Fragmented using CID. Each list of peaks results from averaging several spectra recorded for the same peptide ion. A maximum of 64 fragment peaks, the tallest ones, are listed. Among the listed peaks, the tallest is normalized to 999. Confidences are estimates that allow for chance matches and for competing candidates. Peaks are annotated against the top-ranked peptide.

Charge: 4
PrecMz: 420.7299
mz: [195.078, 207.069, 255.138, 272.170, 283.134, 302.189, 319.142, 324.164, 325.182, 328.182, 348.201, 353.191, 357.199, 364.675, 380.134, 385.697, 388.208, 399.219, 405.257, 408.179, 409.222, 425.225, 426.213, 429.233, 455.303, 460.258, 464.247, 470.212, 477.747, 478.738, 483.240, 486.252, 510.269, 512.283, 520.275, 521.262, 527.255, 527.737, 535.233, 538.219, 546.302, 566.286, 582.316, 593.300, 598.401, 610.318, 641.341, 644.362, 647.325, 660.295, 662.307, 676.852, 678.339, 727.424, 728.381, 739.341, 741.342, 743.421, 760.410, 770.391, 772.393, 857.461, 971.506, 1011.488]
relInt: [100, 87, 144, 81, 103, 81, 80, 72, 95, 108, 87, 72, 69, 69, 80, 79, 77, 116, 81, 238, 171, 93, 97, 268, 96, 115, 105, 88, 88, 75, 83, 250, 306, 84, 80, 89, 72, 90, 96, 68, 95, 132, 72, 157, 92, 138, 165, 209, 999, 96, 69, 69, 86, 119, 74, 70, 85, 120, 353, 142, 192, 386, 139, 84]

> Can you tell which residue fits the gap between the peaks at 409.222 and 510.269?
Difference 101.047, in line with threonine (T) (residue mass 101.048).

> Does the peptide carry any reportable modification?
None to report.

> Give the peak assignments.
272.17 y2 +PR, 409.22 y3 +H, 510.27 y4 +T, 647.33 y5 +H, 324.16 y5++, 760.41 y6 +L, 857.46 y7 +P, 429.23 y7++, 971.51 y8 +N, 486.25 y8++, 641.34 y12++, 676.85 y13++ +A, 328.18 b3 +VDL, 399.22 b4 +A, 610.32 b7 +PGG, 255.14 y2-NH3, 477.75 y8-NH3++, 582.32 a7, 283.13 int. APGG, 325.18 int. NPL, 348.20 int. PLH

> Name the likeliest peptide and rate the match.
- VDLAPGGVNPLHTHPR: 99%

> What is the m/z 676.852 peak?
It is y13++ at m/z 676.852: the last 13 residues (APGGVNPLHTHPR), charge 2+.

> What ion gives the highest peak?
For m/z 647.325, the assignment is y5: the last 5 residues (HTHPR), charge 1+.

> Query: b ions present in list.
b3, b4 and b7.